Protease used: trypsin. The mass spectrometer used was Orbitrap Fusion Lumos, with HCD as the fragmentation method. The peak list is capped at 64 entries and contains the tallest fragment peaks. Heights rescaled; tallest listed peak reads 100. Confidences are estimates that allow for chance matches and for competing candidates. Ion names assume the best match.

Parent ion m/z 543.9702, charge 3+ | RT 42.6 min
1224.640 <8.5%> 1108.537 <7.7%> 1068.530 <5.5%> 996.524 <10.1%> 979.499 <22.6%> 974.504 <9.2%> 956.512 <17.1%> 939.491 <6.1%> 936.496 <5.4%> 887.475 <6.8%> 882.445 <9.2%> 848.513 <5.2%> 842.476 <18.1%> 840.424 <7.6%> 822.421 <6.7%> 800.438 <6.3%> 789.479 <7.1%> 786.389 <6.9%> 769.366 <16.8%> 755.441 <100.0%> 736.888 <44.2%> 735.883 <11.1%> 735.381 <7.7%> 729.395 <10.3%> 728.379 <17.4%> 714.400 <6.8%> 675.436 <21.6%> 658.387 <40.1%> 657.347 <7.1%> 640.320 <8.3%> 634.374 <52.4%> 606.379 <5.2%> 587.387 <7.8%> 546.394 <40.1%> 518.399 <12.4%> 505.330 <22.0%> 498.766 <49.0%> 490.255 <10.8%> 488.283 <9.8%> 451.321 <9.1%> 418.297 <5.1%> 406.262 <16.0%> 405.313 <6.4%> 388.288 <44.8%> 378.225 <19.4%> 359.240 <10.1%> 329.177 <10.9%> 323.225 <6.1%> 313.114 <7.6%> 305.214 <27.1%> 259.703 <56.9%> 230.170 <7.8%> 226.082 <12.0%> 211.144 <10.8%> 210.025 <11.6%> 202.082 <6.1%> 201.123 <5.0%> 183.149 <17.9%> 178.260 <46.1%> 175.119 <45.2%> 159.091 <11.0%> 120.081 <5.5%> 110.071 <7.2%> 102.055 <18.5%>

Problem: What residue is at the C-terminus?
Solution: R, arginine.

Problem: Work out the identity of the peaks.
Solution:
y1 +R	175.119
y4 +YYR	657.347
y4^2	329.177
y5 +E	786.389
y7 +PL	996.524
y7^2	498.766
y9 +VE	1224.640
b1 +(+304.21)-T	406.262
b2 +V	505.330
b3 +E	634.374
y4-17	640.320
y5-17	769.366
y6-17	882.445
y7-17	979.499
y7-17^2	490.255
y8-17	1108.537
a3	606.379
immonium E	102.055
cleaved tag	305.214

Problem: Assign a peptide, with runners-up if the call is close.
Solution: (+304.21)-TVEPLEYYRR
Assignment confidence: 0.99

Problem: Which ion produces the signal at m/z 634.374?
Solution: The peak at m/z 634.374 is assigned to b3, which represents the first 3 residues (TVE), charge 1+.